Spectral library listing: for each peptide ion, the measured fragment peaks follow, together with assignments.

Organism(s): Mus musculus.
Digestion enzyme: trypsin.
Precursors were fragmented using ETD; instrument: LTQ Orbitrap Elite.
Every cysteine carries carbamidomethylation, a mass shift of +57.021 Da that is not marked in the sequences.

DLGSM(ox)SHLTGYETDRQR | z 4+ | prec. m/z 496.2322
126.0299	164	?
142.2729	168	?
142.4002	161	?
148.9142	161	?
148.9283	645	?
159.1003	868	z1
173.4573	870	?
215.5432	167	?
275.2077	249	?
287.1581	373	z2
303.1662	674	c3
330.1705	316	z5^2
374.1584	163	?
394.6917	711	z6^2
397.1307	170	?
440.2738	291	?
449.6843	177	?
476.2252	287	z7^2
504.7367	235	z8^2
590.3356	390	?
598.2763	265	c11^2
611.8022	368	z10^2
619.8024	235	?
624.2670	275	c6
641.6379	192	?
663.0287	419	?
663.3276	185	?
680.3300	177	z11^2
680.8316	251	z11^2+i
683.3938	179	?
687.8666	177	?
688.3331	370	?
693.3260	199	?
723.8759	162	?
735.3654	189	?
736.4006	211	?
745.3627	260	?
761.3235	508	c7
773.9186	430	?
777.4483	164	?
788.3832	208	z6
789.3843	334	z6+H
797.3606	212	z13^2
807.4300	178	?
828.4303	186	?
840.8718	402	z14^2
841.3777	468	z14^2+i
848.8862	313	c15^2
863.3822	478	?
869.3924	234	z15^2
871.4302	372	?
886.4432	168	?
888.4600	246	?
912.9201	999	c16^2
914.4763	574	?
926.9425	426	?
928.4780	266	?
929.5188	167	?
961.4548	196	?
962.4451	522	?
994.4934	492	?
1195.5458	327	c11
1281.6344	172	?
1324.5793	280	c12
ID confidence: very high

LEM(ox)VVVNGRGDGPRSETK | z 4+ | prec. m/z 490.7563
127.0384	201	?
127.0703	156	?
143.4149	147	?
148.9263	229	?
152.8538	154	?
159.1001	345	?
163.0737	146	?
163.1770	173	?
173.4505	999	?
173.4689	721	?
174.6452	132	?
187.3382	159	?
201.4450	140	?
217.3028	193	?
232.1420	177	z2
235.0854	162	?
307.6723	136	?
350.5614	155	?
357.1746	176	?
370.0217	151	?
379.7044	155	z7^2
437.2147	255	z8^2
439.9068	168	?
448.2181	277	z4
528.3159	155	?
544.7983	158	c10^2
550.0864	147	?
559.7491	149	?
629.3187	206	?
629.8121	152	?
634.3368	146	?
670.3641	252	?
670.8815	249	?
712.9138	175	?
727.3969	314	?
727.8892	270	?
728.3754	137	z14^2
735.4182	981	?
736.8917	223	?
737.8578	163	?
757.4028	455	c14^2
758.3964	170	z7
800.9160	262	c15^2
810.9166	158	?
851.4360	159	z16^2
852.4257	188	?
865.4385	256	c16^2
865.9291	251	?
901.9390	170	?
902.4164	223	?
903.4556	221	?
912.4139	164	?
915.9550	497	c17^2
944.5836	163	?
951.4919	151	?
1087.5444	182	?
1203.6105	180	c11
1323.8430	179	?
1325.9288	159	?
1400.0098	158	?
1454.7664	143	?
1471.8230	161	?
1770.1892	162	?
1831.8788	142	?
ID confidence: very high